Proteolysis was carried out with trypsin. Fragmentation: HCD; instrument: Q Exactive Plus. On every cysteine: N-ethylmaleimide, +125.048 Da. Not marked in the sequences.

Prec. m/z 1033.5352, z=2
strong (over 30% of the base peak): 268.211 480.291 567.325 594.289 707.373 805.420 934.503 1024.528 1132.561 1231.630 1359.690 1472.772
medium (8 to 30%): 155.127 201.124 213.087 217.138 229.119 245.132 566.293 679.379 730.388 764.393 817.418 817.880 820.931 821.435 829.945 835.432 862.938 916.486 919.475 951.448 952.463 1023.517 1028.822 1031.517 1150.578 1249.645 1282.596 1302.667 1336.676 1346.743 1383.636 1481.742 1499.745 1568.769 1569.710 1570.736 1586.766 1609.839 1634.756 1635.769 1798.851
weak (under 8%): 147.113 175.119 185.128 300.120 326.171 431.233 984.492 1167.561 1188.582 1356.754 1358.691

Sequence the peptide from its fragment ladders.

The precursor has m/z 1033.5352 and charge 2+, which gives a neutral mass of 2065.056 Da.

y ladder as read from the C-terminus, with water plus a proton (19.018) as the base:
y1 155.127: +136.109 = K(+8.01)
y2 268.211: +113.084 = L/I
y4 480.291: +212.080 = a gap that could be D + P
y5 567.325: +87.034 = S
y6 730.388: +163.063 = Y
y7 817.418: +87.030 = S
y8 916.486: +99.068 = V
y9 1031.517: +115.031 = D
y10 1132.561: +101.044 = T
y11 1231.630: +99.069 = V
y12 1302.667: +71.037 = A
y13 1359.690: +57.023 = G
y14 1472.772: +113.082 = L/I
y15 1609.839: +137.067 = H
Interval from the last y ion to the full peptide (MH+): 456.22 = a gap, not read here

With a proton (1.007) as the starting point, the b ladder from the N-terminus reads:
b2 229.119: +228.112 = a gap that could be D + L/I, or E + V, or M + P
b 594.289: +365.170 = a gap, not read here
b 707.373: +113.084 = L/I
b 764.393: +57.020 = G
b 835.432: +71.039 = A
b 934.503: +99.071 = V
b 1150.578: +216.075 = a gap that could be D + T, or E + S
b 1249.645: +99.067 = V
b 1336.676: +87.031 = S
b 1499.745: +163.069 = Y
b 1586.766: +87.021 = S
b 1798.851: +212.085 = a gap that could be D + P
From the last b ion to the whole peptide (MH+, less water): 249.20 = a gap, not read here

From b 229.119, y 1609.839 and the neutral mass: 228.11 = a gap that could be D + L/I, or E + V, or M + P

Putting the steps together: <gap 228.112><gap 228.11>HLGAVTDVSYS<gap 212.085>LK(+8). This is not a full sequence. L stands for leucine or isoleucine, which have the same mass.

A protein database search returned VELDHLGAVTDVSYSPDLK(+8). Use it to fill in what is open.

228.112 Da is VE, whose residues add up to 228.111.
228.11 Da is LD, whose residues add up to 228.111.
212.085 Da is PD, whose residues add up to 212.080.
Total: 2065.046 Da calculated, 2065.056 Da from the precursor.

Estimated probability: 99%
Peaks accounted for: y1 = 155.127, a2 = 201.124, internal PD = 213.087, b2 = 229.119, y2 = 268.211, internal SPD = 300.120, internal PDL = 326.171, y4 = 480.291, a5 = 566.293, y5 = 567.325, b5 = 594.289, a6 = 679.379, b6 = 707.373, y6 = 730.388, b7 = 764.393, y15++ = 805.420, y7 = 817.418, b8 = 835.432, y16++ = 862.938, y8 = 916.486, y17++ = 919.475, b9 = 934.503, prec-H2O++ = 1024.528, y9 = 1031.517, y10 = 1132.561, b11 = 1150.578, y11 = 1231.630, b12 = 1249.645, y12 = 1302.667, b13 = 1336.676, y13 = 1359.690, y14 = 1472.772, b14 = 1499.745, b15-H2O = 1568.769, b15 = 1586.766, y15 = 1609.839, b17 = 1798.851